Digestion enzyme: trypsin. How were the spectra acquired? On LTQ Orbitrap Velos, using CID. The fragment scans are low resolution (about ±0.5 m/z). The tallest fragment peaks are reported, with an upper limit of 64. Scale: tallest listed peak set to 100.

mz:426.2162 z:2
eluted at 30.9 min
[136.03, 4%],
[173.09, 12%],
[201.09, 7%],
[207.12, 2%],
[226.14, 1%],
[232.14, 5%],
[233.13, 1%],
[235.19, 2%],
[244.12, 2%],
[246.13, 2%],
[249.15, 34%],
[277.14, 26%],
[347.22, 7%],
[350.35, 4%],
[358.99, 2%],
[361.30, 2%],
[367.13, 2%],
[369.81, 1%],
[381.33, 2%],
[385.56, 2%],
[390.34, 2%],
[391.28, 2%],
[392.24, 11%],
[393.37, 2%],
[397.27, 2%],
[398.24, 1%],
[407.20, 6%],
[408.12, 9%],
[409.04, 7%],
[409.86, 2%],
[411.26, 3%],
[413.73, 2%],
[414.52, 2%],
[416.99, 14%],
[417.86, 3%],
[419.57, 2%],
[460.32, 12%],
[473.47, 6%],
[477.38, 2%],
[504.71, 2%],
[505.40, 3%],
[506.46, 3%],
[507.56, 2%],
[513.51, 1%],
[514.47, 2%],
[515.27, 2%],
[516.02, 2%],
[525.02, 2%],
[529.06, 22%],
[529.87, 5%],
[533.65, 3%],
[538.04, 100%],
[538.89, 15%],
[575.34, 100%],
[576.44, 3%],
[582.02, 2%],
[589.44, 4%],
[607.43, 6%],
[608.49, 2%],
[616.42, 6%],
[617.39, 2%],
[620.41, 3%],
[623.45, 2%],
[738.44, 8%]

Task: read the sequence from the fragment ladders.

The 2+ precursor at m/z 426.2162 corresponds to a neutral mass of 850.418 Da.

The y series goes from the C-terminus, and its starting value is water plus a proton (19.018):
y2 232.14: +213.12 = a mass that would fit G + R, or N + V
y3 347.22: +115.08 = D
y4 460.32: +113.10 = L/I
y5 575.34: +115.02 = D
y6 738.44: +163.10 = Y
MH+ minus the last y ion: 112.99 = L/I

The b-ion series, read from the N-terminus, with a start of 1.007 (one proton):
b2 277.14: +276.13 = a mass that would fit E + F, or E + M(+15.99), or L/I + Y
b3 392.24: +115.10 = D
b4 505.40: +113.16 = L/I
b5 620.41: +115.01 = D
Step from the final b ion to the whole peptide (MH+ - H2O): 213.00 = a mass that would fit G + R, or N + V

Sequence with mass gaps: LYDLD<213.12>. L = Leu or Ile.

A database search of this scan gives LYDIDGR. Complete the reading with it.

213.12 = GR (calculated 213.123)
The peptide's calculated mass is 850.418 Da.

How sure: secure, 98%
Annotated peaks: 136.03 (imm Y); 232.14 (y2); 249.15 (a2); 277.14 (b2); 347.22 (y3); 392.24 (b3); 393.37 (b3+i); 416.99 (precursor-18^2); 460.32 (y4); 505.40 (b4); 575.34 (y5); 576.44 (y5+i); 620.41 (b5); 738.44 (y6)